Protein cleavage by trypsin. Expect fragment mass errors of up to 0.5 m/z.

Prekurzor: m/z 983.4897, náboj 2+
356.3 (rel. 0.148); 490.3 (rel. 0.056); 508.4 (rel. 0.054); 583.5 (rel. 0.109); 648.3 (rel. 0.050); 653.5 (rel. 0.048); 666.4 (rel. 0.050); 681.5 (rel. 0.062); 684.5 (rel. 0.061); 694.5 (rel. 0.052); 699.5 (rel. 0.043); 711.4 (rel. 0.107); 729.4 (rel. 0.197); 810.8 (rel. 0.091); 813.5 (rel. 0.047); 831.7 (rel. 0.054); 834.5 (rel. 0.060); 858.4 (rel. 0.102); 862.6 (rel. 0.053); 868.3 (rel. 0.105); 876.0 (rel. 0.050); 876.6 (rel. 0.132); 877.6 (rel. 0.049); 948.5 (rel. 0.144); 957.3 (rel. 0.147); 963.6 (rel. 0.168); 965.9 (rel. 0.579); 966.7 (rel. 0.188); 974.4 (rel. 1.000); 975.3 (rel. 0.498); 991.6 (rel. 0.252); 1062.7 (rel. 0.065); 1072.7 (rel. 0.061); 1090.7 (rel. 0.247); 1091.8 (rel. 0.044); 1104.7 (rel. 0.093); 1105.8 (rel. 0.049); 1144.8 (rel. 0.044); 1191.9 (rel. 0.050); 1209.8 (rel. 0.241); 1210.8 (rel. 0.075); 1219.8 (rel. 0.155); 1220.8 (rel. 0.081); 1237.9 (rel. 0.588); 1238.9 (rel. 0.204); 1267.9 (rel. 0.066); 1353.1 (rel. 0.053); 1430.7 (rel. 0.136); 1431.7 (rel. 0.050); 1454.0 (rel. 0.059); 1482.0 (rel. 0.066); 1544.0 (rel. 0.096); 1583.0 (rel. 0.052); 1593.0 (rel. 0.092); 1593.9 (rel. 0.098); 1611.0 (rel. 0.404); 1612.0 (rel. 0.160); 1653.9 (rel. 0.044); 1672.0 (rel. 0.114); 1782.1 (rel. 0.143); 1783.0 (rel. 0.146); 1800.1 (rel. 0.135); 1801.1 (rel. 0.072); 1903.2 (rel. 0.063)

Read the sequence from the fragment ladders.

Neutral precursor mass: 1964.965 Da, from m/z 983.4897 at charge 2+.

The y ladder begins at 19.018 (water plus a proton) and is read from the C-terminus:
y ion 356.3: +337.3 = a gap of unknown composition
y ion 729.4: +373.1 = a gap of unknown composition
y ion 876.6: +147.2 = F
y ion 1104.7: +228.1 = perhaps D + L/I, or E + V, or M + P, or N + N (order unknown)
y ion 1267.9: +163.2 = Y
y ion 1430.7: +162.8 = Y
y ion 1544.0: +113.3 = L/I
y ion 1672.0: +128.0 = K/Q
y ion 1800.1: +128.1 = K/Q
Going from the last y ion to the whole peptide (MH+): 165.9 = a gap of unknown composition

Beginning at a proton (1.007), read the b ions from the N-terminus:
b ion 699.5: +698.5 = a gap of unknown composition
b ion 862.6: +163.1 = Y
b ion 991.6: +129.0 = E
b ion 1090.7: +99.1 = V
b ion 1237.9: +147.2 = F
b ion 1482.0: +244.1 = perhaps D + E, or F + P, or L/I + M, or M(+15.99) + P (order unknown)
b ion 1611.0: +129.0 = E
b ion 1782.1: +171.1 = perhaps G + N (order unknown)
Whole peptide (MH+, less water) minus the last b ion: 165.9 = a gap of unknown composition

The steps fix [165.9 Da](K/Q)(K/Q)LYYEVF[244.1 Da]E[171.1 Da][165.9 Da], where a mass stands for residues that they leave open. I and L are not distinguished.

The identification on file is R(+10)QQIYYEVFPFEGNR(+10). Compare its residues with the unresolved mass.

- R(+10): calculated 166.109, observed 165.9
- PF: calculated 244.121, observed 244.1
- GN: calculated 171.064, observed 171.1
- R(+10): calculated 166.109, observed 165.9
The whole peptide comes to 1964.965 Da, against 1964.965 measured.

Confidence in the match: 0.99
Fragment annotation:
  974.4 prec-H2O++
  1237.9 b(9)
  1611.0 b(12)
  991.6 b(7)
  1090.7 b(8)
  1209.8 a(9)
  1238.9 b(9) M+1
  729.4 y(6)
  963.6 a(7)
  1612.0 b(12) M+1
  1219.8 b(9)-H2O
  356.3 y(3)
  1783.0 b(14) M+1
  1782.1 b(14)
  1430.7 y(11)
  1800.1 y(14)
  876.6 y(7)
  1672.0 y(13)
  711.4 y(6)-H2O
  1593.9 b(12)-NH3
  1544.0 y(12)
  1104.7 y(9)
  1593.0 b(12)-H2O
  1801.1 y(14) M+1
  1482.0 b(11)
  1267.9 y(10)
  1062.7 a(8)
  681.5 b(5)-H2O
  1072.7 b(8)-H2O
  508.4 a(4)
  862.6 b(6)
  1583.0 a(12)
  1431.7 y(11) M+1
  1105.8 y(9) M+1
  877.6 y(7) M+1
  1653.9 y(13)-H2O
  1091.8 b(8) M+1
  699.5 b(5)